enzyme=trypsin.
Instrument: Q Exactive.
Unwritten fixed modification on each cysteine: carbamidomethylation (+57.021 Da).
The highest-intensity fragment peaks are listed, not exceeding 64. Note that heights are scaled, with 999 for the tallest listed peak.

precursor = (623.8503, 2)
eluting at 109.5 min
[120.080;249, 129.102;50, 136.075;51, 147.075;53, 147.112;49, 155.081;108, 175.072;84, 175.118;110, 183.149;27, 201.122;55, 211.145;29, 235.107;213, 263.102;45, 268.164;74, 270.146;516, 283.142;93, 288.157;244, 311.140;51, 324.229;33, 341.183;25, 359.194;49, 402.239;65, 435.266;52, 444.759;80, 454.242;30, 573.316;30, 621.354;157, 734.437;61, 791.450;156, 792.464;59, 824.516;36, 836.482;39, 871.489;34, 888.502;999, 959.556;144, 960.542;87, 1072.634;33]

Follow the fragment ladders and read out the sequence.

Given a precursor m/z of 623.8503 and a charge of 2+, the neutral mass equals 1245.686 Da.

Here is the y series, read from the C-terminus and starting from water plus a proton (19.018):
y1 175.118: +156.100 = R
y3 435.266: +260.148 = a mass that would fit F + L/I
y4 621.354: +186.088 = W
y5 734.437: +113.083 = L/I
y6 791.450: +57.013 = G
y7 888.502: +97.052 = P
y8 959.556: +71.054 = A
y9 1072.634: +113.078 = L/I
Final y -> MH+: 174.06 = perhaps S + S

b-ion series, N-terminus onward, starting at 1.007 (a proton):
b2 175.072: +174.065 = perhaps S + S
b3 288.157: +113.085 = L/I
b4 359.194: +71.037 = A

Putting the steps together: [174.065 Da]LAPGLW[260.148 Da]R. This is not a full sequence. L is written for L/I.

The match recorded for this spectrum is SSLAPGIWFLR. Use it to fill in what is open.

174.065 = SS (calculated 174.064)
260.148 = FL (calculated 260.152)
Whole peptide: calculated 1245.687 Da, measured 1245.686.

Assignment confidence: 0.99
Fragment ions:
| m/z | ion |
|---|---|
| 120.08 | immonium F |
| 147.08 | a2+ |
| 155.08 | internal PG |
| 175.07 | b2+ |
| 175.12 | y1+ |
| 201.12 | internal SL |
| 268.16 | internal PGI |
| 270.15 | b3-H2O+ |
| 288.16 | b3+ |
| 341.18 | b4-H2O+ |
| 359.19 | b4+ |
| 435.27 | y3+ |
| 444.76 | y7++ |
| 621.35 | y4+ |
| 734.44 | y5+ |
| 791.45 | y6+ |
| 871.49 | y7-NH3+ |
| 888.50 | y7+ |
| 959.56 | y8+ |
| 1072.63 | y9+ |